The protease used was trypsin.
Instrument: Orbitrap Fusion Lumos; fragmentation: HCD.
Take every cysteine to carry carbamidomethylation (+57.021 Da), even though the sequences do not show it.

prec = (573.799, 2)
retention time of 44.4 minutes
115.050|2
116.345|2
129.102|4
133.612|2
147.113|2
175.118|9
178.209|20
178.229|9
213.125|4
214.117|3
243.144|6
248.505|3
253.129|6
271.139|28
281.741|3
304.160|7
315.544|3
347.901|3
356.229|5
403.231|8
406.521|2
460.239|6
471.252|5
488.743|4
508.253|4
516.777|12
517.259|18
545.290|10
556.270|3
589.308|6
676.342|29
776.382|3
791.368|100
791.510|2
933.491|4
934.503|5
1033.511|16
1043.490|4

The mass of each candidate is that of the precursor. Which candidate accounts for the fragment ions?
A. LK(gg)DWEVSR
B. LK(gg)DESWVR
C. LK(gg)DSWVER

C

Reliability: 0.99
Peak annotations:
mz,ion
175.118,y1
271.139,b4-17(2+)
304.160,y2
356.229,b2
403.231,y3
471.252,b3
508.253,y7-18(2+)
517.259,y7(2+)
589.308,y4
676.342,y5
791.368,y6
1033.511,y7